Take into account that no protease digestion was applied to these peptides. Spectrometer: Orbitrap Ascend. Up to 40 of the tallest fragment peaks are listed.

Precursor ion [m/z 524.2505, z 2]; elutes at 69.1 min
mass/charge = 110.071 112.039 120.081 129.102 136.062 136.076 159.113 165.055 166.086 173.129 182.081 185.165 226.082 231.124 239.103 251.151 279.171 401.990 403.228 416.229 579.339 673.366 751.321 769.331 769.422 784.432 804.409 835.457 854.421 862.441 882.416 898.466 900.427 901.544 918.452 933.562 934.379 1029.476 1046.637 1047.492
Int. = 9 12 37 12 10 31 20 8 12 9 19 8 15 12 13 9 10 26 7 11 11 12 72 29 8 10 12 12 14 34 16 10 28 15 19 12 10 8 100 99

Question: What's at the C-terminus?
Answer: Phenylalanine, symbol F.

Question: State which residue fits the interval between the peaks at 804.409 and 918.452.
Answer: Delta = 114.043; match: asparagine (N) (residue mass 114.043).

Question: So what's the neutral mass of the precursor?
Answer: Subtract 1.00728 from the m/z and multiply the result by 2: 1046.486 Da.

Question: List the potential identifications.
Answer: (ac)-SNMEKHLF
Estimated confidence: confident

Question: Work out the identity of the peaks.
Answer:
110.071: H immonium
120.081: F immonium
166.086: y1
226.082: b2-H2O
279.171: y2
416.229: y3
673.366: y5
751.321: b6-H2O
769.331: b6
804.409: y6
854.421: a7
882.416: b7
918.452: y7
1047.492: prec

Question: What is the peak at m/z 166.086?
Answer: Assignment for m/z 166.086: y1, i.e. the last residue (F), charge 1+.

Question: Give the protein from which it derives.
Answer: Charged multivesicular body protein 1b (CHMP1B, Q7LBR1), residues 2 to 9.

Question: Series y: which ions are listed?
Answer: y1, y2, y3, y5, y6 and y7.